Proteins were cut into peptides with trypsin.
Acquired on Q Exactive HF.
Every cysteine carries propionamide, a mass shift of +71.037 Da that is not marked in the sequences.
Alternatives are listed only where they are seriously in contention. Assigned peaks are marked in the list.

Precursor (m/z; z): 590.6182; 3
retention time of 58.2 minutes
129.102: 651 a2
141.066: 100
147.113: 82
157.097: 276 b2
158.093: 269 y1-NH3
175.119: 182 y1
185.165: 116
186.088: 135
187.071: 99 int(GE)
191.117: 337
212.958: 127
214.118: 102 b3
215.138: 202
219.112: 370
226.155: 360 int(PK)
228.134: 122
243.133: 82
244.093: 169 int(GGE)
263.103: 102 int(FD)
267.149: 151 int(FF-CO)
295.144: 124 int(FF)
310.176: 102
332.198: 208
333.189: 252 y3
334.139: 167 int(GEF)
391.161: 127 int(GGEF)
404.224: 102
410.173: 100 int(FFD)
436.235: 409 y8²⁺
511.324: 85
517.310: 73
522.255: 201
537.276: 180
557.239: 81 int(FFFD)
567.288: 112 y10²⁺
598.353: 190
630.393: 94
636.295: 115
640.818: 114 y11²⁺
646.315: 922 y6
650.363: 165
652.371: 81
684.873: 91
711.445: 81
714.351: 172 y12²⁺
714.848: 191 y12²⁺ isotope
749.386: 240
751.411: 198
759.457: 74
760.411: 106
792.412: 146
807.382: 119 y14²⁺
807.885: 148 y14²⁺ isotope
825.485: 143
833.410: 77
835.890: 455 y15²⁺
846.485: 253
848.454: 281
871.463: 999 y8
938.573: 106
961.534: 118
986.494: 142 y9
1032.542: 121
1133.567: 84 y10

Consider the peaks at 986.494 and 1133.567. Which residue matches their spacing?
The two peaks differ by 147.073; this matches phenylalanine (F), residue mass 147.068.

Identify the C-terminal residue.
Residue: arginine (R).

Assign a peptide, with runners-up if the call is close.
VGGEFFFDPKPTDASR (confidence 90%)
Probable second peptide in the scan: AFIVLNPDYK, 2+, precursor 590.32. Ions: y1 = 147.113 | b2 = 219.112 | y2 = 310.176 | b3 = 332.198 | y4 = 522.255 | y5 = 636.295 | y6 = 749.386 | y7 = 848.454 | y8 = 961.534